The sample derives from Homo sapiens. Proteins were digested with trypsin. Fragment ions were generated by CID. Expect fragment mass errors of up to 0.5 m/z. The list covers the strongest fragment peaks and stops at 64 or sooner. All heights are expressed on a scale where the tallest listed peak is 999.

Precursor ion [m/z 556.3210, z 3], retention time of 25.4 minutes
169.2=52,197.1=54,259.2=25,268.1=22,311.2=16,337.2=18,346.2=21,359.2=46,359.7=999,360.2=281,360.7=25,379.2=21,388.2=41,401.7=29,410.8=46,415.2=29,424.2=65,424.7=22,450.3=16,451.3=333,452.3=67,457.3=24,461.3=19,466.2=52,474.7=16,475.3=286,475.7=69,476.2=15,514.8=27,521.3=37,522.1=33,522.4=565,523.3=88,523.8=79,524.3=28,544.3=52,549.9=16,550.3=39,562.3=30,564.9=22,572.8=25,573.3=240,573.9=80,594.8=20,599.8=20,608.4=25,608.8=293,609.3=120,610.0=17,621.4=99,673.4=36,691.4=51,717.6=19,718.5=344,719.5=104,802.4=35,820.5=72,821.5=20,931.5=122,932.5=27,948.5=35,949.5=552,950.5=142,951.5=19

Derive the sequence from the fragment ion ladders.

The uncharged mass of the precursor at m/z 556.3210 (3+) is 1665.941 Da.

y ladder (C-terminus first), start = water + proton (19.018):
y1 451.3: +432.3 = K(+304.21)
y2 522.4: +71.1 = A
y3 621.4: +99.0 = V
y4 718.5: +97.1 = P
Step from the last y ion to MH+: 948.4 = a stretch of undetermined residues

b series (read from the N-terminus; start 1.007, a proton):
b ion 691.4: +690.4 = a stretch of undetermined residues
b ion 820.5: +129.1 = E
b ion 949.5: +129.0 = E

These singly charged ions give only part of the sequence: {690.4}EEPVAK(tmtpro).

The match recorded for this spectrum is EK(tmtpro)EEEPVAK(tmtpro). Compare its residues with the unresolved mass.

EK(tmtpro)E weighs 690.387, for the gap of 690.4.
Its calculated mass is 1665.943 Da, and the precursor gives 1665.941.

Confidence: 99%
Matched peaks:
359.7 y4^2
410.8 b4^2
424.2 y5^2
451.3 y1
452.3 y1+i
475.3 b5^2
522.4 y2
523.3 y2+i
523.8 b6^2
573.3 b7^2
608.8 b8^2
621.4 y3
673.4 b3-H2O
691.4 b3
718.5 y4
719.5 y4+i
820.5 b4
821.5 b4+i
931.5 b5-H2O
949.5 b5
950.5 b5+i